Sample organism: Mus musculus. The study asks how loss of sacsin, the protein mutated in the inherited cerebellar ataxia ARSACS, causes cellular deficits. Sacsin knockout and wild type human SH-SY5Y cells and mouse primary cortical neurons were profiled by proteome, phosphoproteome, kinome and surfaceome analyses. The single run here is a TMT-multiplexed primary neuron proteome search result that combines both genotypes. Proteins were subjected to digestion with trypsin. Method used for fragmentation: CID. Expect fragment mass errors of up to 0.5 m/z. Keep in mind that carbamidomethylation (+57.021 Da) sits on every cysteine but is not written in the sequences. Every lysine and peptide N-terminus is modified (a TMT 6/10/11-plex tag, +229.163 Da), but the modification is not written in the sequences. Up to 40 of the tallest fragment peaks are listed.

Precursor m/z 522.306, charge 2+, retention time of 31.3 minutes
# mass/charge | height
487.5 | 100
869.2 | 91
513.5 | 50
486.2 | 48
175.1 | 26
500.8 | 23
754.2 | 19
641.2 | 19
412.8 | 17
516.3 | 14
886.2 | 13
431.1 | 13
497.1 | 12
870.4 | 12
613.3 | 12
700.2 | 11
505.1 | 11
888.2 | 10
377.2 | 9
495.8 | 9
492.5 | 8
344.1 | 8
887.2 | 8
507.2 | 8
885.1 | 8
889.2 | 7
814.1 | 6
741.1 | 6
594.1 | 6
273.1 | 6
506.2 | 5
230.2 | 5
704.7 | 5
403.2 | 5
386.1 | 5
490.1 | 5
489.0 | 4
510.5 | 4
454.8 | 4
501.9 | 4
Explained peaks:
175.1  y1 +R
516.3  y4 +LLD
613.3  y5 +P
700.2  y6 +S
344.1  b1 +N
431.1  b2 +S
641.2  b4 +PL
754.2  b5 +L
869.2  b6 +D
273.1  y2-NH3
386.1  y3-NH3
513.5  precursor-H2O++
870.4  b6 isotope
Sequences that fit:
* NSPLLDR, probability 99%
Molecular formula: C42[13C]4H79N12[15N]O14 | Backbone bonds with an ion: 6 of 6 | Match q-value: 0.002 | Source protein: Serine/threonine-protein kinase MARK2 (Mark2, Q05512) | Location: 482-488 | Taxon: Mus musculus